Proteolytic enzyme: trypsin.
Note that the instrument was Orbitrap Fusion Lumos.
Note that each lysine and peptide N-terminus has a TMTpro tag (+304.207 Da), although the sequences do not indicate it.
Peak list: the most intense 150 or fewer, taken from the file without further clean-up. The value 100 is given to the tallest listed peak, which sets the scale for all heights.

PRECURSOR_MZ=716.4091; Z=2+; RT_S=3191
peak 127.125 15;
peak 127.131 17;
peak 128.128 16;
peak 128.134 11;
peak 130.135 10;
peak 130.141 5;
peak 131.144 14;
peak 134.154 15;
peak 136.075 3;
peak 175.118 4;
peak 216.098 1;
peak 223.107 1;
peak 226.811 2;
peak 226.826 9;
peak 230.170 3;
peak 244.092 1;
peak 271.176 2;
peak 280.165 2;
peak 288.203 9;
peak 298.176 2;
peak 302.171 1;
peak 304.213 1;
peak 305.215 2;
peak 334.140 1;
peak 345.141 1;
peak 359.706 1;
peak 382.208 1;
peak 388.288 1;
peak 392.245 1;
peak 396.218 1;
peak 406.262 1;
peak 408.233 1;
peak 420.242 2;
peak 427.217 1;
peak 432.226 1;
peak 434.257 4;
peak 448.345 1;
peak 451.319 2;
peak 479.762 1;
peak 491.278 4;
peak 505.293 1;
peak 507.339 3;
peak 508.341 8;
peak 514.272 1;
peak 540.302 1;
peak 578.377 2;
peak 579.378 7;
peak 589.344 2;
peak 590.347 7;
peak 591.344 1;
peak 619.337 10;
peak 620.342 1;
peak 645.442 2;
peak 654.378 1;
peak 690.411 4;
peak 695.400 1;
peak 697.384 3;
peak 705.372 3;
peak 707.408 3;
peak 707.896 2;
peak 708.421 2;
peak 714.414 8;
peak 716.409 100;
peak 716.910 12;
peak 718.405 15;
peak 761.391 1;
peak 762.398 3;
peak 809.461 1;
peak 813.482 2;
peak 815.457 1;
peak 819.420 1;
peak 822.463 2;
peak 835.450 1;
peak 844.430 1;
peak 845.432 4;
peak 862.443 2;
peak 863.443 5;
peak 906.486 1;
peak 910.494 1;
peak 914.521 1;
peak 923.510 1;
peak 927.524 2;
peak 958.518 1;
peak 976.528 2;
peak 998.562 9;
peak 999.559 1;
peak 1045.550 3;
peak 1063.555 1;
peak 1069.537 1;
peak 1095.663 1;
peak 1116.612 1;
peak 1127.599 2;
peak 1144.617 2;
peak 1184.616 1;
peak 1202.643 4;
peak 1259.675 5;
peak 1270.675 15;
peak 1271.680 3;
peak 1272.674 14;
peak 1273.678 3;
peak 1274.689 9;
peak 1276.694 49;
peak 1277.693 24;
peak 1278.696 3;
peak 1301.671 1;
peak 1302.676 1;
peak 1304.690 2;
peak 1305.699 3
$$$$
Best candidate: EANVPVTELR, probability 99%
Mods: only the fixed ones
Chemical formula: C56[13C]7H107N15[15N]2O20
Monoisotopic mass: 1430.8054 Da
Matched intensity: 56%
Cleavages seen: 8 of 9
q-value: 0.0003
Observed mass: 1430.804 Da
Identified fragments:
175.12 y1+
288.20 y2+
714.41 y6+
813.48 y7+
927.52 y8+
998.56 y9+
434.26 b1+
505.29 b2+
619.34 b3+
718.41 b4+
815.46 b5+
914.52 b6+
1144.62 b8+
271.18 y2-NH3+
697.38 y6-NH3+
910.49 y8-NH3+
1127.60 b8-NH3+
406.26 a1+
690.41 a4+
707.41 prec-H2O++
707.90 prec-NH3++
716.41 prec++
280.17 internal PVT-H2O
298.18 internal PVT
382.21 internal ANVP
427.22 internal PVTE
540.30 internal PVTEL
305.22 whole tag
127.13 tag reporter
127.13 tag reporter
128.13 tag reporter
128.13 tag reporter
130.14 tag reporter
130.14 tag reporter
131.14 tag reporter
134.15 tag reporter
620.34 b3+ iso1
716.91 prec++ iso1
999.56 y9+ iso1